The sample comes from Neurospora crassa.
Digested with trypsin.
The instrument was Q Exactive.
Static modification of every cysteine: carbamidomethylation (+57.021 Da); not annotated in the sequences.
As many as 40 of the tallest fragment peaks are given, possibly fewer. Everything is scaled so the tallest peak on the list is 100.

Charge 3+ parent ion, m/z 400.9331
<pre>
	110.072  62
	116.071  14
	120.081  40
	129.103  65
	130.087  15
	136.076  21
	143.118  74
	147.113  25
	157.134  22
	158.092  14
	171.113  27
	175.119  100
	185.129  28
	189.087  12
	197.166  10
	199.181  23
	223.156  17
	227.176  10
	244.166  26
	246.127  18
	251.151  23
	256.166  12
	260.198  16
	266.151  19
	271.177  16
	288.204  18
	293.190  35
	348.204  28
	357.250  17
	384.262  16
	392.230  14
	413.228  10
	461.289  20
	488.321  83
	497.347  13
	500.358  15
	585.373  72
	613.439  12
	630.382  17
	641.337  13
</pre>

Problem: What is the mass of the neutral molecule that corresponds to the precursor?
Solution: M = (m/z − 1.00728) × 3 = 1199.777 Da.

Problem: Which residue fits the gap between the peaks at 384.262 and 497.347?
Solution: The gap is 113.085, which matches leucine or isoleucine (L/I), residue mass 113.084.

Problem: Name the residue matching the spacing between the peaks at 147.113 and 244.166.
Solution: The peaks are 97.053 apart, matching proline (P) with residue mass 97.053.

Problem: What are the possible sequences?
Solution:
* KLAALPLHIPK (0.99)

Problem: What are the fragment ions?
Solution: y1 at 147.113, y2 at 244.166, y3 at 357.250, b4 at 384.262, b5 at 497.347, y1-H2O at 129.103, y1-NH3 at 130.087, H immonium at 110.072

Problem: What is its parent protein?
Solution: 5-aminolevulinate synthase, mitochondrial (alv-1, Q7RVY5), residues 301 to 311.

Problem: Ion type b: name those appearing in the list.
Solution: b4 and b5.

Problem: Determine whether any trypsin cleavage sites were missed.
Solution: Missed cleavages: 1; C-terminal to K1.

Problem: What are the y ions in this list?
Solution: y1, y2 and y3.